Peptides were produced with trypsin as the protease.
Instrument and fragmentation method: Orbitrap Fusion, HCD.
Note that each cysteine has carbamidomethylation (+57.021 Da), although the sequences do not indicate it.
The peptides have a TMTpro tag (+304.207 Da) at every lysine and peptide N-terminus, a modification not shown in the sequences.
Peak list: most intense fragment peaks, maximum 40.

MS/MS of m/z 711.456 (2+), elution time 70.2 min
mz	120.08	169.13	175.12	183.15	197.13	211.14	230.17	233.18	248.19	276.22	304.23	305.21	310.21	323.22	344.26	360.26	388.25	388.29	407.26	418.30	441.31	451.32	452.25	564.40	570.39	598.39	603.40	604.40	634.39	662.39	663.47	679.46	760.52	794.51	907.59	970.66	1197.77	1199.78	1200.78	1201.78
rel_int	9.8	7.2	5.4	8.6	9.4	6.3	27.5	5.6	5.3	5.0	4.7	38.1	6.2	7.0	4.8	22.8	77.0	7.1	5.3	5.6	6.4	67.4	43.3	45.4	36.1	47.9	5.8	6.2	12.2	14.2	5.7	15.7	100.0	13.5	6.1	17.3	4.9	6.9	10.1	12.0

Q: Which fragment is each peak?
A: 451.32 y1 +K | 564.40 y2 +I | 663.47 y3 +V | 760.52 y4 +P | 970.66 y6 +PI | 452.25 b1 +M[Oxidation] | 662.39 b3 +PI | 598.39 b3-CH4SO | 794.51 b5-CH4SO | 907.59 b6-CH4SO | 634.39 a3 | 679.46 precursor-CH4SO(2+) | 169.13 int(PV-CO) | 183.15 int(PI-CO) | 197.13 int(PV) | 211.14 int(PI) | 310.21 int(IPV) | 407.26 int(PIPV) | 305.21 tag ion

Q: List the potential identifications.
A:
1) M[Oxidation]PIPVIK (prob. 0.99)

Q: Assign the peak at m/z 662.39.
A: The peak at m/z 662.39 belongs to b3, i.e. the first 3 residues (MPI), charge 1+.

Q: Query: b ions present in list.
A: b1 and b3.

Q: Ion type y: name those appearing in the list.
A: y1, y2, y3, y4 and y6.

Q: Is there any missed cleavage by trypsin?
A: Count: 0.